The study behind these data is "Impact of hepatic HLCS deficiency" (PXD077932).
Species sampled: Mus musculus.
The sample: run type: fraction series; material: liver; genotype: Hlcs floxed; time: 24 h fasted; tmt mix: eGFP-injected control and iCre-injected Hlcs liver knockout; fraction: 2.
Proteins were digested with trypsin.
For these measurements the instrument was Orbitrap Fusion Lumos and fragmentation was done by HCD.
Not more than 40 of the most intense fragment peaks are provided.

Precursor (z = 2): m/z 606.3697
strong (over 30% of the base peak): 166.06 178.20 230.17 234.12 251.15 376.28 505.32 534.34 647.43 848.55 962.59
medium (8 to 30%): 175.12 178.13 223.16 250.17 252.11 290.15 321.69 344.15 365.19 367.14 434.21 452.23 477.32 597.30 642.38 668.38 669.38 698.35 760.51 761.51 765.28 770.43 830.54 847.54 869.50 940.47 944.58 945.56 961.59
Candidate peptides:
- LHNSLIGTK[+229.1629]: 99%
Theoretical neutral mass: 1210.7237 Da | Precursor error: +1.0 ppm | Intensity explained: 52% | Backbone bonds with an ion: 7 of 8 | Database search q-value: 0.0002 | Stretches of unproven order: L1-H2
Peak identities: 223.16 -> a2, 230.17 -> tag ion, 251.15 -> b2, 252.11 -> int(HN), 365.19 -> b3, 376.28 -> y1, 434.21 -> b4-H2O, 452.23 -> b4, 477.32 -> y2, 534.34 -> y3, 647.43 -> y4, 760.51 -> y5, 847.54 -> y6, 961.59 -> y7